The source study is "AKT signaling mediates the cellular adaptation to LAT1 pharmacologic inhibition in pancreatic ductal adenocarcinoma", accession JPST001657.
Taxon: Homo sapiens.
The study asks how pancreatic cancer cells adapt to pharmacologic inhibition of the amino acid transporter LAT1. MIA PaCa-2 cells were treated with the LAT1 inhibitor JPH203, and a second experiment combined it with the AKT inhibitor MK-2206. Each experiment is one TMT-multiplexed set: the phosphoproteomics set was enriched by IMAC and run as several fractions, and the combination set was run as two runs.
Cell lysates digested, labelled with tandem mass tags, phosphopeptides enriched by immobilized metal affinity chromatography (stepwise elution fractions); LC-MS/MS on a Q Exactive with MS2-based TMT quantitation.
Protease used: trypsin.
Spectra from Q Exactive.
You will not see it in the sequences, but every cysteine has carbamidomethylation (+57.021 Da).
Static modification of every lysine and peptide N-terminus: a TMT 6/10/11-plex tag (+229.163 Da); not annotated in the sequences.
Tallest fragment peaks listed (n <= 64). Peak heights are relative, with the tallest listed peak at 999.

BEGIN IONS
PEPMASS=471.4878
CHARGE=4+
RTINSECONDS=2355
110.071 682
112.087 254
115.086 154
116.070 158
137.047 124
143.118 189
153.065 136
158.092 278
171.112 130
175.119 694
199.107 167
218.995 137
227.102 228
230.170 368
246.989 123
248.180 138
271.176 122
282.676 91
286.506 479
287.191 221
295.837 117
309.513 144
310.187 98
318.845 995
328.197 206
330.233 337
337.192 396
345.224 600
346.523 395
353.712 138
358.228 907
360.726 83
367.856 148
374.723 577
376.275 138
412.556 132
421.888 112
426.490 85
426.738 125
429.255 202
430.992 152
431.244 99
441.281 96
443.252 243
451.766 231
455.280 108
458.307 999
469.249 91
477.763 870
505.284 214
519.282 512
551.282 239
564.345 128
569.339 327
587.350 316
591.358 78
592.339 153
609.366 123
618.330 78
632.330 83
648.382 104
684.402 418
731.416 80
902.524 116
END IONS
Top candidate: GAPHRHS(ph)M(ox)PELGLR
Confidence: confident
Mods: phosphorylation on S7 and oxidation on M8
Precursor error: -0.8 ppm
From protein: Prickle planar cell polarity protein 3 (PRICKLE3, O43900)
Species: Homo sapiens
Order not fixed by the main ion series: S7-M8, G12-L13
Ion assignments:
imm. H	110.071
imm. R-NH3	112.087
internal LG-CO	143.118
y1-NH3	158.092
internal LG	171.112
y1	175.119
internal PE-CO	199.107
internal PE	227.102
whole tag	230.170
y2-NH3	271.176
b1	287.191
b6+++	295.837
y3-NH3	328.197
a2	330.233
y3	345.224
b2	358.228
b5++	374.723
y4-NH3	441.281
b6++	443.252
b3	455.280
y4	458.307
b7-H3PO4++	477.763
b8-H3PO4++	551.282
a4	564.345
y5-H2O	569.339
y5	587.350
b4	592.339
y6	684.402
b5-NH3	731.416